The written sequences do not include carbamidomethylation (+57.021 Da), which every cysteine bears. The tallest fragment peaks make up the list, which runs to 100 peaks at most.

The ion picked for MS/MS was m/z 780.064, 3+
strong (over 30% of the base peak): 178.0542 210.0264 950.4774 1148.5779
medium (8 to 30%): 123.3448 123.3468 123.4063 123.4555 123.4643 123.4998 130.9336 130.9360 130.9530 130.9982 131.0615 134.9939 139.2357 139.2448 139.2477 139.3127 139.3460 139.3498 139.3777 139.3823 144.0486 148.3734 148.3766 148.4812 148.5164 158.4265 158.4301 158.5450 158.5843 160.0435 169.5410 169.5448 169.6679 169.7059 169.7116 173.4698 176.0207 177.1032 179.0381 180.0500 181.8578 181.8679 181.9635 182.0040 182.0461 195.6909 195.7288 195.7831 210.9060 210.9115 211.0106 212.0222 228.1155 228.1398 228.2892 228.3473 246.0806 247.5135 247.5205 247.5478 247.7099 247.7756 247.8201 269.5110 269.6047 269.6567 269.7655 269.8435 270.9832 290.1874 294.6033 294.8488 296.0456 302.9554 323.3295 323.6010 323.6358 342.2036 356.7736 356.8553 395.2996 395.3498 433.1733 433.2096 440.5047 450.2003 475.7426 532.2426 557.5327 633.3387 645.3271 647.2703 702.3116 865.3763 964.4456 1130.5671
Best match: GFIDPGDYVIIPTPGYPPYTR 90%
Chemical formula: C112H160N24O31; Calculated monoisotopic mass: 2337.1681 Da; Share of listed intensity explained: 19%; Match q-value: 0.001; From protein: LL-diaminopimelate aminotransferase (dapC, Q1Q3U7); Peptide ends: one end was not made by the enzyme
Explained peaks:
633.3387	y5
950.4774	y8 +PGY
475.7426	y8²⁺
1148.5779	y10 +PT
433.2096	b4
702.3116	b7 +PGD
865.3763	b8 +Y
964.4456	b9 +V
1130.5671	y10-H2O
177.1032	a2
290.1874	a3

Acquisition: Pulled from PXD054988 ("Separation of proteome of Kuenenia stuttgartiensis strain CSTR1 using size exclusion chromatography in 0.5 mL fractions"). The origin of the sample is Candidatus Kuenenia stuttgartensis. Experimental condition: run type: fraction series; strain: CSTR1; material: cell extract; extract: size exclusion fraction F17 (0.5 mL); fraction: F17. The digesting enzyme was trypsin. Fragmentation: HCD; instrument: Orbitrap Fusion.